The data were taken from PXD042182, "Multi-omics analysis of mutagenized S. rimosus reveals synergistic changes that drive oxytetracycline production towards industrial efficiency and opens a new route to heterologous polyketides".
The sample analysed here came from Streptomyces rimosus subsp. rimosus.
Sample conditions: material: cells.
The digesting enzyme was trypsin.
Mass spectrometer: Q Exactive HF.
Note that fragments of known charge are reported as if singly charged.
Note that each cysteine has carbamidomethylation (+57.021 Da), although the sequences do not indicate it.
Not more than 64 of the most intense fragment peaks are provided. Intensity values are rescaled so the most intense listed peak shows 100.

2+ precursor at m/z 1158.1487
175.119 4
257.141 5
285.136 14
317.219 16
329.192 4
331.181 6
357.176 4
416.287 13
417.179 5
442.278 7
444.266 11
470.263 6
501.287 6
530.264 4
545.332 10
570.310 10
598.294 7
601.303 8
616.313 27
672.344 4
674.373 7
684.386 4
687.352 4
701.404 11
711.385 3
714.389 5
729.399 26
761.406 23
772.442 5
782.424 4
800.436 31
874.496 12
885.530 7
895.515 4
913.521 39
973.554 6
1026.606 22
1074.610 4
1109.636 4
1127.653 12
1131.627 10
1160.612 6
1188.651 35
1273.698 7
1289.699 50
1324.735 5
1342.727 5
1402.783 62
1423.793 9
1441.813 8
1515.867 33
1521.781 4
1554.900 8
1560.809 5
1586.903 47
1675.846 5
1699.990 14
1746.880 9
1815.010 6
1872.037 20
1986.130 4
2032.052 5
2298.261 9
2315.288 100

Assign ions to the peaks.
{"y3": 317.219, "b3": 331.181, "int(GDIA)": 357.176, "y4": 416.287, "int(MLGD)": 417.179, "b4": 444.266, "b5": 501.287, "y5": 545.332, "b6": 616.313, "y6": 674.373, "a7": 701.404, "b7-H2O": 711.385, "b7": 729.399, "y7": 761.406, "a8": 772.442, "b8-H2O": 782.424, "b8": 800.436, "y8": 874.496, "a9": 885.530, "b9-H2O": 895.515, "b9": 913.521, "y9": 973.554, "b10": 1026.606, "y10": 1074.610, "b11-H2O": 1109.636, "b11": 1127.653, "y11": 1131.627, "y12": 1188.651, "y13": 1289.699, "b14-H2O": 1324.735, "y14": 1402.783, "b15-H2O": 1423.793, "b15": 1441.813, "y15": 1515.867, "b16": 1554.900, "y16": 1586.903, "y17": 1699.990, "y18": 1815.010, "y19": 1872.037, "prec": 2315.288}

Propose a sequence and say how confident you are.
* KAMLGDIAILTGGTVISEEVGLK (firm)

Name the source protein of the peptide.
Chaperonin GroEL (groL1, A0ABY3Z162), residues 284 to 306.

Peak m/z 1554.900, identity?
Assignment for m/z 1554.900: b16, i.e. the first 16 residues (KAMLGDIAILTGGTVI), charge 1+.

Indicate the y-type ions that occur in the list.
y3, y4, y5, y6, y7, y8, y9, y10, y11, y12, y13, y14, y15, y16, y17, y18 and y19.